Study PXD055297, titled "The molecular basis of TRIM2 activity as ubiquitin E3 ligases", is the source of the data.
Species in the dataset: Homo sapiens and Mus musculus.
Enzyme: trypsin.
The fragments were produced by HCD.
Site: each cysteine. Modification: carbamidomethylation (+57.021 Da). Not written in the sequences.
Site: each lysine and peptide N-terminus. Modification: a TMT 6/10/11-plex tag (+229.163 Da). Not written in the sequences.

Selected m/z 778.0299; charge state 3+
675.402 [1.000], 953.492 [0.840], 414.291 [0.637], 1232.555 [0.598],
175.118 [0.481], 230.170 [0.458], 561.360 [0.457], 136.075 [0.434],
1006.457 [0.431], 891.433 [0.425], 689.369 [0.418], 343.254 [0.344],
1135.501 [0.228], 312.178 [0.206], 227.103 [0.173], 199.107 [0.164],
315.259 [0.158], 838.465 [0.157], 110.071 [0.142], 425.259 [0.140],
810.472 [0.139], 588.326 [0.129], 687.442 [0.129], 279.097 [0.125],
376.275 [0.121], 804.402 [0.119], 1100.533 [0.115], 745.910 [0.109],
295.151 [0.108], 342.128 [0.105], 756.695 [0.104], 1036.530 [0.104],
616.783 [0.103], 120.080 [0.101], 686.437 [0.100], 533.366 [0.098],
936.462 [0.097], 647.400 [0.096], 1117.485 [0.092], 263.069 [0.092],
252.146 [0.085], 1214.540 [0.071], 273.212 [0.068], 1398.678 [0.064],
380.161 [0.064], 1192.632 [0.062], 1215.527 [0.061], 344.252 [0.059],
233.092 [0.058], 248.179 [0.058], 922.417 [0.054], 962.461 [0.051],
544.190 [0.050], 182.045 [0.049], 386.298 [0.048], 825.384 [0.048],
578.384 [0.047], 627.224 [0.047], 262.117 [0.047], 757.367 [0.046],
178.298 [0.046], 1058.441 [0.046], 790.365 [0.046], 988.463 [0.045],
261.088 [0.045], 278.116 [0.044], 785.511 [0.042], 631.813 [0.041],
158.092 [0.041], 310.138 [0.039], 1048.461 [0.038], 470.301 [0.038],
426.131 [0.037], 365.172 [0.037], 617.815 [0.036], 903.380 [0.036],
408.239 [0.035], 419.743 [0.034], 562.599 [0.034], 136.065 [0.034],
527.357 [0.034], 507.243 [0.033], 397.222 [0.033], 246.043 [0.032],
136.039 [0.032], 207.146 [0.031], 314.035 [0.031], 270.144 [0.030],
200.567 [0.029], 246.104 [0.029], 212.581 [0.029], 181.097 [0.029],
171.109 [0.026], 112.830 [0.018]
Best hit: IAFNYDM(ox)PEDSDTYLHR 99%
Precursor error: -0.1 ppm; Bond coverage: 16 of 16; Measured neutral mass: 2331.068 Da; Specificity: one end was not made by the enzyme; Residues the ladder does not order: none
Peak identities: 110.071 imm. H, 120.080 imm. F, 136.075 imm. Y, 158.092 y1-NH3, 175.118 y1, 199.107 internal PE-CO, 227.103 internal PE, 230.170 intact tag, 262.117 internal FN, 263.069 internal DM(ox), 278.116 internal NY, 279.097 internal YD, 295.151 y2-NH3, 312.178 y2, 315.259 a1, 342.128 internal PED, 343.254 b1, 386.298 a2, 408.239 y3-NH3, 414.291 b2, 425.259 y3, 426.131 internal YDM(ox), 533.366 a3, 544.190 internal PEDSD, 561.360 b3, 588.326 y4, 616.783 y10^2, 675.402 b4, 689.369 y5, 756.695 precursor-CH4SO^3, 804.402 y6, 810.472 a5, 838.465 b5, 891.433 y7, 936.462 b6-NH3, 953.492 b6, 1006.457 y8, 1036.530 b7-CH4SO, 1100.533 b7, 1117.485 y9-H2O, 1135.501 y9, 1214.540 y10-H2O, 1215.527 y10-NH3, 1232.555 y10